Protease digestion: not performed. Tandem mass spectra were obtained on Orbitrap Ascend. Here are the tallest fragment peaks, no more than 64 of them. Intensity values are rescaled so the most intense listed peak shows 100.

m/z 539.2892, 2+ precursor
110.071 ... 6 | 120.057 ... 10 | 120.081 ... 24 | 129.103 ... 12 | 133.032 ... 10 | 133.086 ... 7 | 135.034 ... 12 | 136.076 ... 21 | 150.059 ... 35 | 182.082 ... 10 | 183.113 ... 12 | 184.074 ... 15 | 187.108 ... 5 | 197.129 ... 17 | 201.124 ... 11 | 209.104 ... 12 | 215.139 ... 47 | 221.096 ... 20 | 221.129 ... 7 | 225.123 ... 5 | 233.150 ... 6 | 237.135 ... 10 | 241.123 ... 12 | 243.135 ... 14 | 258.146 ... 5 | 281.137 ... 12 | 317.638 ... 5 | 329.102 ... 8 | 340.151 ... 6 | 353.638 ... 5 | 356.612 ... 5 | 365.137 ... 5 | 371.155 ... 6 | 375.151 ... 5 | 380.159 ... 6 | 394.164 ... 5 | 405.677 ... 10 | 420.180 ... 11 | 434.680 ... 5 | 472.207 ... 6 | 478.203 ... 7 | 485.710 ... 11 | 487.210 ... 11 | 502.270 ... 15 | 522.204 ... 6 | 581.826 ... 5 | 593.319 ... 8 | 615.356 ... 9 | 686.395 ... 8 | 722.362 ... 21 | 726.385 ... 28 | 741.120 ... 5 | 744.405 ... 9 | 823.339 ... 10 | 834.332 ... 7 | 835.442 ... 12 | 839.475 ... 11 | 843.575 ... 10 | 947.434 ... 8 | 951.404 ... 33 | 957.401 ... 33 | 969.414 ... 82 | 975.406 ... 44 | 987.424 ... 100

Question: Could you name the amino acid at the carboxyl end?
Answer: Methionine, M.

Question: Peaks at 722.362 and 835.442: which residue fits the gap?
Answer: It works out to 113.080, which fits leucine or isoleucine (L/I) (residue mass 113.084).

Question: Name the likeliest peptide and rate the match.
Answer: ELIEKMIAM
Certainty: 0.99

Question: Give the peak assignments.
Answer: y1 150.059 | a2 215.139 | y2 221.096 | b2-H2O 225.123 | b2 243.135 | IEKM internal 502.270 | y5 593.319 | y6 722.362 | b6-H2O 726.385 | b6 744.405 | y7 835.442 | b7-H2O 839.475

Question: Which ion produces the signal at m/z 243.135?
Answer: That peak, m/z 243.135, is b2: the first 2 residues (EL), charge 1+.

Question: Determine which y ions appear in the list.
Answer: y1, y2, y5, y6 and y7.

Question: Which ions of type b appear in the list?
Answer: b2 and b6.

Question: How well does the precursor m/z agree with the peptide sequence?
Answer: From the calculated m/z, 539.2878, an error of +2.6 ppm follows.